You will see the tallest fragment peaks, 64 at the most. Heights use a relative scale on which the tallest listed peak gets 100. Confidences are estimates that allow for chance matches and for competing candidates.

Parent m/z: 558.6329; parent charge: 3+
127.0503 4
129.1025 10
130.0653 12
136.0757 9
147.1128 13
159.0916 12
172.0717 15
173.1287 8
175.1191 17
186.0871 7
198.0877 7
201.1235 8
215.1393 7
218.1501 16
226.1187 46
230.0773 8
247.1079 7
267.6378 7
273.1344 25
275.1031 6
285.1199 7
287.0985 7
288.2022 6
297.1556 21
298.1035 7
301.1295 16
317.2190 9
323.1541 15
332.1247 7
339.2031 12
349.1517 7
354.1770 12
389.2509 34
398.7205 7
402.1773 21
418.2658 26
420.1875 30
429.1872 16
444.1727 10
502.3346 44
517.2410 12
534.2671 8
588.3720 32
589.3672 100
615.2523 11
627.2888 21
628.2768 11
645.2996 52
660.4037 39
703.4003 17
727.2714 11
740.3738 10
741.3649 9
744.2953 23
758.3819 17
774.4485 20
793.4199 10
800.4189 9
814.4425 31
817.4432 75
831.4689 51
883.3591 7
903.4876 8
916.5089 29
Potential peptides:
- QYGAPQIVNDGITVAK (0.99)
Mods: none
Precursor error: -0.9 ppm
Cleavages seen: 12 of 15
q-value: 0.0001
Protein: Chaperonin GroEL 2 (groEL2, P22034)
Organism: Synechocystis sp.
Assignments: 817.4432 y8; 645.2996 b6; 226.1187 int. GAP; 588.3720 y6; 420.1875 b4; 916.5089 y9; 418.2658 y4; 297.1556 int. APQ; 402.1773 b4-18; 627.2888 b6-18; 703.4003 y7; 758.3819 b7; 218.1501 y2; 147.1128 y1; 354.1770 int. GAPQ; 339.2031 int. PQI; 517.2410 b5; 628.2768 b6-17; 129.1025 y1-18; 740.3738 b7-18; 136.0757 imm(Y); 317.2190 y3; 800.4189 y8-17; 201.1235 y2-17; 287.0985 int. NDG; 349.1517 b3; 332.1247 b3-17; 275.1031 b2-17
Probable second peptide in the scan: NWQGEEVGNASLTLR (3+, m/z 558.61): 175.1191 y1; 288.2022 y2; 301.1295 b2; 389.2509 y3; 429.1872 b3; 502.3346 y4; 589.3672 y5; 615.2523 b5; 660.4037 y6; 744.2953 b6; 774.4485 y7; 831.4689 y8

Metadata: Species of origin: Synechocystis sp. PCC 6803 substr. GT-I. Experimental condition: strain: PCC 6803 substrain GT-I; material: cells; medium: BG-11; setting: turbidostat photobioreactor, artificial day-night light regime, 7% CO2. Protease: trypsin. MS/MS on Q Exactive HF, fragmentation by HCD.